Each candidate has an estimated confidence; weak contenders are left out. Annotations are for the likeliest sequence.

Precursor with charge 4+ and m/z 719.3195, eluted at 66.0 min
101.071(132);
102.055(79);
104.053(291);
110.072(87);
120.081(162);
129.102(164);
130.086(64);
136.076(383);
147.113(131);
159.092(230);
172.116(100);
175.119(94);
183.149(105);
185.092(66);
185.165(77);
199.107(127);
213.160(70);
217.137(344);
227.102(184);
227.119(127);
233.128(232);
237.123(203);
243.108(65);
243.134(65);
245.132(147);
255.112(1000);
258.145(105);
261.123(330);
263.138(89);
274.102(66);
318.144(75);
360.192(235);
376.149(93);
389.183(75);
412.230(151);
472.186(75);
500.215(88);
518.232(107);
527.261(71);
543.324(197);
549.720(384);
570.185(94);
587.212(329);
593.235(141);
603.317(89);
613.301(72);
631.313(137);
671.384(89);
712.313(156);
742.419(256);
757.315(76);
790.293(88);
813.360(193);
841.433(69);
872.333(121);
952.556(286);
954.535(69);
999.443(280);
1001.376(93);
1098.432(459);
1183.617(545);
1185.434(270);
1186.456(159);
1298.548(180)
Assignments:
101.071	Imm-Q
102.055	Imm-E
104.053	Imm-M
110.072	Imm-H
129.102	y1-H2O
130.086	y1-NH3
136.076	Imm-Y
147.113	y1
217.137	a2
227.119	b2-H2O
245.132	b2
258.145	y2-NH3
274.102	int(ESG)
360.192	int(PYV)
376.149	int(DPY)
412.230	y3
472.186	int(PEMN)
500.215	b5-H2O
518.232	b5
527.261	y4
549.720	y9^2
587.212	int(PEMND)
593.235	y10^2
603.317	a6
613.301	b6-H2O
631.313	b6
757.315	y6
872.333	y7
1001.376	y8
1098.432	y9
1298.548	y11
Leading candidate: MLESGLPEMNDPYVLSPEDDDDHQK
Confidence: 99%
Chemical formula: C121H184N30O47S2
Theoretical neutral mass: 2873.2372 Da
Share of listed intensity explained: 45%
Bond coverage: 12 of 24
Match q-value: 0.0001
From protein: Zinc finger protein 384 (ZNF384, Q8TF68)
Position in protein: 199-223
Measured neutral mass: 2873.249 Da
Residues the ladder does not order: M1-L2, E3-G5, P7-V14, H23-Q24

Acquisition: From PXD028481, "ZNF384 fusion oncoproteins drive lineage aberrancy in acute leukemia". The biological material was derived from Homo sapiens. The peptides result from digestion with trypsin. Mass spectrometer Q Exactive, fragmentation HCD.